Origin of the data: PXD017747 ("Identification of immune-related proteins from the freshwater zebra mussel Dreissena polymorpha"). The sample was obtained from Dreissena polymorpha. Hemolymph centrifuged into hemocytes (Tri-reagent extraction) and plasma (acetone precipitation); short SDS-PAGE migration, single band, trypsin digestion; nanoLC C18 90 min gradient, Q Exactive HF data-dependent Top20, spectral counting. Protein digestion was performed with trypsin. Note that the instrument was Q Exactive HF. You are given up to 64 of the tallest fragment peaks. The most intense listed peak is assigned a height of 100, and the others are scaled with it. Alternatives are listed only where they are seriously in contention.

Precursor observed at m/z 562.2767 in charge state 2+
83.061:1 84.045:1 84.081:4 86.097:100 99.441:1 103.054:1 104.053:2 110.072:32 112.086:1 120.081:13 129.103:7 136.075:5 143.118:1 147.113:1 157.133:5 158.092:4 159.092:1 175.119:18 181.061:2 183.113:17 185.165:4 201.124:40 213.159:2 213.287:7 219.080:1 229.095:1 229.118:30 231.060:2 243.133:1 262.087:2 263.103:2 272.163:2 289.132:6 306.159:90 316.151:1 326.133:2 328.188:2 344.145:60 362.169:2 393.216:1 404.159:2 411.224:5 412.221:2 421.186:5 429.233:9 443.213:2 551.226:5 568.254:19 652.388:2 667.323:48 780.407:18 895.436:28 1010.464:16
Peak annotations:
175.119,y1
306.159,y2
421.186,y3
568.254,y4
667.323,y5
780.407,y6
895.436,y7
1010.464,y8
229.118,b2
344.145,b3
158.092,y1-NH3
289.132,y2-NH3
404.159,y3-NH3
551.226,y4-NH3
326.133,b3-H2O
201.124,a2
316.151,a3
185.165,internal-IV-CO
213.159,internal-IV
231.060,internal-DD
263.103,internal-FD
328.188,internal-DIV
362.169,internal-VFD
443.213,internal-DDIV
86.097,Imm-L/I
104.053,Imm-M
112.086,Imm-R-NH3
120.081,Imm-F
First choice: LDDIVFDMR
Confidence: confident
Also possible: none
Elemental formula: C49H78N12O16S | Calculated monoisotopic mass: 1122.5379 Da | Intensity explained: 82% | Bonds covered: 8 of 8 | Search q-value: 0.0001 | Order not shown by the fragments: none